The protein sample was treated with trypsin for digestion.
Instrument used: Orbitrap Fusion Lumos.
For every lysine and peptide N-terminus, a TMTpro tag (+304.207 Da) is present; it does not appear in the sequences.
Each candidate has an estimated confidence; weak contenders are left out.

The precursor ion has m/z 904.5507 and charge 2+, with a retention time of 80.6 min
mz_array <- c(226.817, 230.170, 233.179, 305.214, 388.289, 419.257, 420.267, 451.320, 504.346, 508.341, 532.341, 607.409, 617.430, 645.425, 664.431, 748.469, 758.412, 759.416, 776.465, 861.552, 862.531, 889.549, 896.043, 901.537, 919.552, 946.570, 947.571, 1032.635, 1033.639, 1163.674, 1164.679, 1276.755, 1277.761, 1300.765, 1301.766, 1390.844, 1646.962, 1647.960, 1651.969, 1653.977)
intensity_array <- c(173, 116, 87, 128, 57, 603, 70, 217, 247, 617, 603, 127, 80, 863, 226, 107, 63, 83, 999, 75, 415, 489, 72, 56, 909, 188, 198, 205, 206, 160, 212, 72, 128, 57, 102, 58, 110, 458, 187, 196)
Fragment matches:
- y1 +K, 451.320
- y2 +G, 508.341
- y3 +V, 607.409
- y4 +G, 664.431
- y6 +PT, 862.531
- y7 +G, 919.552
- y8 +I, 1032.635
- y9 +M, 1163.674
- y10 +L, 1276.755
- b1 +N, 419.257
- b2 +I, 532.341
- b3 +L, 645.425
- b4 +M, 776.465
- b5 +I, 889.549
- b6 +G, 946.570
- b10, 1300.765
- y7-18, 901.537
- a2, 504.346
- a3, 617.430
- a4, 748.469
- a5, 861.552
- precursor-17^2+, 896.043
- tag ion, 305.214
- b6 13C, 947.571
- y8 13C, 1033.639
- y9 13C, 1164.679
Proposed sequence: NILMIGPTGVGK
Posterior probability: 99%
PTMs: only the fixed ones
Calculated monoisotopic mass: 1807.0887 Da
Error: -1.0 ppm
Backbone bonds with an ion: 10 of 11
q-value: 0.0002
Order not fixed by the main ion series: P7-T8